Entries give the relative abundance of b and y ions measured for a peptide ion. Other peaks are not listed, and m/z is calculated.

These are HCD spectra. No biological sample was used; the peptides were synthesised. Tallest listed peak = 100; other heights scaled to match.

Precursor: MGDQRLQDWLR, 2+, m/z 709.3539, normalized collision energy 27
175.119 <10> "y1" / 288.203 <1> "y2" / 474.282 <49> "y3" / 493.780 <1> "y7++"
557.809 <100> "y8++" / 565.756 <1> "b9++" / 588.256 <2> "b5" / 589.309 <2> "y4"
615.323 <3> "y9++" / 701.340 <16> "b6" / 717.368 <3> "y5" / 829.398 <1> "b7"
830.452 <3> "y6" / 944.425 <39> "b8" / 1130.505 <2> "b9" / 1243.589 <5> "b10"

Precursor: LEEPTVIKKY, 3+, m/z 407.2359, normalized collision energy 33
182.081 <39> "y1" / 243.134 <44> "b2" / 276.181 <2> "y4++" / 310.176 <89> "y2"
325.715 <6> "y5++" / 372.177 <12> "b3" / 376.239 <8> "y6++" / 424.766 <100> "y7++"
438.271 <74> "y3" / 469.229 <2> "b4" / 551.355 <52> "y4" / 553.808 <2> "y9++"
650.424 <35> "y5" / 751.471 <33> "y6" / 848.524 <32> "y7"

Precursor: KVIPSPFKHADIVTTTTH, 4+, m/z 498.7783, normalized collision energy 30
156.077 <45> "y1" / 228.171 <5> "b2" / 230.114 <2> "y4++" / 257.124 <20> "y2"
280.637 <8> "y5++" / 330.172 <3> "y6++" / 341.255 <28> "b3" / 358.172 <20> "y3"
407.564 <28> "b11+++" / 438.307 <4> "b4" / 445.259 <5> "b12+++" / 459.220 <34> "y4"
478.282 <2> "b13+++" / 489.925 <2> "y13+++" / 511.964 <2> "b14+++" / 517.811 <1> "b9++"
525.340 <9> "b5" / 548.275 <2> "y10++" / 551.286 <2> "y15+++" / 553.329 <3> "b10++"
560.267 <100> "y5" / 579.330 <1> "b16+++" / 610.843 <60> "b11++" / 659.336 <16> "y6"
667.385 <56> "b12++" / 685.857 <2> "y12++" / 716.919 <6> "b13++" / 734.383 <6> "y13++"
767.443 <1> "b14++" / 769.461 <1> "b7" / 772.420 <2> "y7" / 777.899 <1> "y14++"
826.426 <1> "y15++"

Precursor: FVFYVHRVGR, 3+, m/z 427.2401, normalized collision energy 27
175.119 <1> "y1" / 247.144 <5> "b2" / 312.688 <2> "y5++" / 362.222 <4> "y6++"
443.754 <11> "y7++" / 517.288 <100> "y8++" / 566.822 <16> "y9++"